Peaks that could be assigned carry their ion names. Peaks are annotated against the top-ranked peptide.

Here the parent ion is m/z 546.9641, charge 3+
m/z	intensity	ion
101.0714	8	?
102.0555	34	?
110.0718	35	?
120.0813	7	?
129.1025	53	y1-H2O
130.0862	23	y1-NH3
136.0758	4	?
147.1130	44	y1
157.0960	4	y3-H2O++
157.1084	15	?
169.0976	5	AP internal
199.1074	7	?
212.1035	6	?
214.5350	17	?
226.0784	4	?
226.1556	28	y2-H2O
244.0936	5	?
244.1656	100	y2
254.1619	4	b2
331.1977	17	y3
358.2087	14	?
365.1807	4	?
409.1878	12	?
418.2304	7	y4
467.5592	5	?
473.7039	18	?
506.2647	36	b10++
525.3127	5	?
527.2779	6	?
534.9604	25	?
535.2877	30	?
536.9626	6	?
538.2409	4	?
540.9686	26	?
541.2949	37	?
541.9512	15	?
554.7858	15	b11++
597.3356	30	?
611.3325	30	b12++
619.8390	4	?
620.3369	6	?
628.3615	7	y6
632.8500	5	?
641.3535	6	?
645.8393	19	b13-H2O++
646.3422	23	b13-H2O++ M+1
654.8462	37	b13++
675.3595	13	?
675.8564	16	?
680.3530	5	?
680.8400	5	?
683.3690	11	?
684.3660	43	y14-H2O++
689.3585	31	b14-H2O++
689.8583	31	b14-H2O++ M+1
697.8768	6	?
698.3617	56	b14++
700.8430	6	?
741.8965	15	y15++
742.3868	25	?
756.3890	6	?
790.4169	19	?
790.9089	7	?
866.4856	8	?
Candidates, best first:
1. RPPRATSACAPISSPK - 0.99
PTMs: none
Precursor mass error: +2.0 ppm
Intensity explained: 54%
Protein's organism: Mus musculus

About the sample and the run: Species sampled: Mus musculus. Recorded for this sample: strain: C57BL/10J; extract: SDS lysate, MED FASP LysC and trypsin digest. The digestion used trypsin. The measurements used Q Exactive HF as the mass spectrometer and HCD for fragmentation.